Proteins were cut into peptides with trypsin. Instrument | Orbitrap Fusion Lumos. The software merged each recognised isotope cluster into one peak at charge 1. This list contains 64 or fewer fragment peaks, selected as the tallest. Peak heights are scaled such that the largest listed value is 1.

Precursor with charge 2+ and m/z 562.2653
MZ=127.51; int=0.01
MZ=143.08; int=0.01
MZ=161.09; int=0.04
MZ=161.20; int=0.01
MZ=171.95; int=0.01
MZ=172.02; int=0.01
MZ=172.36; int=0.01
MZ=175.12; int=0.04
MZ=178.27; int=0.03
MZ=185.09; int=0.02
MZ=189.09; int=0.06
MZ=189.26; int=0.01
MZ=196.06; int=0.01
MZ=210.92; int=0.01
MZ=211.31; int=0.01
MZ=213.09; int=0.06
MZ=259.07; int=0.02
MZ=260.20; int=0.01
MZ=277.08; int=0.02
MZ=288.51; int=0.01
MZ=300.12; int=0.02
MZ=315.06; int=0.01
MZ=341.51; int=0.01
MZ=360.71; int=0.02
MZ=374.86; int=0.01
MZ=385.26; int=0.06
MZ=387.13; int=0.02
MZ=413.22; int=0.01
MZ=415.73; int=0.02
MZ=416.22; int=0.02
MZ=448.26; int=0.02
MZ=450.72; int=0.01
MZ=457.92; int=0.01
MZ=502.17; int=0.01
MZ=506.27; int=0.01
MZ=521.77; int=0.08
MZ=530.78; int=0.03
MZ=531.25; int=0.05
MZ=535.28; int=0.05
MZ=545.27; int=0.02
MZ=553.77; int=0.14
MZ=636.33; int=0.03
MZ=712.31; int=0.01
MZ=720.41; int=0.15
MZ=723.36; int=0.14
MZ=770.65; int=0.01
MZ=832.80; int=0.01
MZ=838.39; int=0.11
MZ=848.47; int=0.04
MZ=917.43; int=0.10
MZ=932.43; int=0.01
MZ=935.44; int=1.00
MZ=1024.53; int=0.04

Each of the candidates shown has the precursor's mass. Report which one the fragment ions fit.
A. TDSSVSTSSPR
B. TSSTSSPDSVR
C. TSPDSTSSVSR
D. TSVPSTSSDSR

C, peptide TSPDSTSSVSR.

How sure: 0.99
Labelled peaks:
935.44  y9
723.36  y7
838.39  y8
917.43  y9-H2O
213.09  PD internal
189.09  b2
535.28  y5
161.09  a2
175.12  y1
636.33  y6
448.26  y4
185.09  SP internal
300.12  SPD internal